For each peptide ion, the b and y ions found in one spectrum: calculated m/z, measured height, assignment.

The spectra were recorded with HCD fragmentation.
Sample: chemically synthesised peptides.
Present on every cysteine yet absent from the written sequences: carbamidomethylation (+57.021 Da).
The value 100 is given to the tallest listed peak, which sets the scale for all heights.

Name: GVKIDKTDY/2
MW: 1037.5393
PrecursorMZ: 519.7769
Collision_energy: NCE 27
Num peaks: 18
157.097 8 b2
182.081 11 y1
285.192 5 b3
297.108 12 y2
371.727 2 b7^2
398.156 4 y3
398.276 13 b4
429.240 43 b8^2
441.732 100 y7^2
491.266 6 y8^2
513.303 7 b5
526.251 8 y4
641.278 32 y5
641.398 7 b6
742.446 7 b7
754.362 60 y6
857.473 8 b8
882.457 34 y7

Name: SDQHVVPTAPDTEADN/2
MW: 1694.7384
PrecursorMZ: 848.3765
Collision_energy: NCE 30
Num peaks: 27
133.061 12 y1
203.066 1 b2
248.088 12 y2
319.125 7 y3
331.125 1 b3
448.167 2 y4
468.184 20 b4
516.759 1 b10^2
567.252 61 b5
574.273 1 b11^2
624.796 4 b12^2
666.321 100 b6
689.318 2 b13^2
724.836 1 b14^2
761.295 30 y7
763.373 2 b7
782.350 1 b15^2
832.332 5 y8
864.421 6 b8
935.458 33 b9
1030.432 16 y10
1032.511 1 b10
1129.501 1 y11
1147.538 4 b11
1248.585 2 b12
1377.628 5 b13
1448.665 3 b14

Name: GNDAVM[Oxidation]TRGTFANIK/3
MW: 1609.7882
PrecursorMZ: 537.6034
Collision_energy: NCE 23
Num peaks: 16
147.113 2 y1
172.072 22 b2
287.099 18 b3
358.136 7 b4
374.240 1 y3
431.198 1 b8^2
445.277 1 y4
453.761 4 y8^2
457.204 1 b5
504.285 12 y9^2
577.803 65 y10^2
592.345 3 y5
627.337 100 y11^2
662.856 53 y12^2
720.369 98 y13^2
750.414 4 y7

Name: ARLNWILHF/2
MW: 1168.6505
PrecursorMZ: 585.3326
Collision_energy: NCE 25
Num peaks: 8
166.086 32 y1
303.145 48 y2
416.229 15 y3
434.264 5 b7^2
502.793 100 b8^2
641.352 7 b5
754.436 29 b6
867.520 97 b7